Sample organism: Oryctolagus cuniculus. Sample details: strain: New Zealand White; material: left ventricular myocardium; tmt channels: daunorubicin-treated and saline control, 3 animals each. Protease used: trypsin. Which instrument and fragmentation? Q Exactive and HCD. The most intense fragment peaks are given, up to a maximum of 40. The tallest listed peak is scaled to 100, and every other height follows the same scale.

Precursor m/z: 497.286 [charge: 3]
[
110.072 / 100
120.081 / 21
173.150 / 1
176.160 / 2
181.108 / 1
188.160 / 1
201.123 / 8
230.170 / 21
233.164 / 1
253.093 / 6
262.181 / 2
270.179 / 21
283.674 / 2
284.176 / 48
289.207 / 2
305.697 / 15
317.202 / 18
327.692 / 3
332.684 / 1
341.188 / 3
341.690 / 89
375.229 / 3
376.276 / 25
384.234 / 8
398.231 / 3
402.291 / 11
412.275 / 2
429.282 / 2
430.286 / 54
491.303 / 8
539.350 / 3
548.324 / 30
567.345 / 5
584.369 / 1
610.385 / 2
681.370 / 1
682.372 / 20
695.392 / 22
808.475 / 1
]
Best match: [TMT6plex]-SLHDIFGDK[TMT6plex]
Confidence in the match: firm, 99%
Mods: a TMT 6/10/11-plex tag on the N-terminus and a TMT 6/10/11-plex tag on K9
Calculated monoisotopic mass: 1488.8342 Da
Matched intensity: 86%
Bond coverage: 8 of 8
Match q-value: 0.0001
From protein: Albumin (ALB, P49065)
Residues: 89-97
Ion assignments:
ion	m/z
y1 +K[TMT6plex]	376.276
y2 +D	491.303
y3 +G	548.324
y4 +F	695.392
y5 +I	808.475
b1 +[TMT6plex]-S	317.202
b2 +L	430.286
b3 +H	567.345
b3(2+)	284.176
b4 +D	682.372
b4(2+)	341.690
b5(2+) +I	398.231
b2-18	412.275
b4-18(2+)	332.684
a1	289.207
a2	402.291
a3	539.350
internal-HD	253.093
Imm-H	110.072
Imm-F	120.081
tag ion	230.170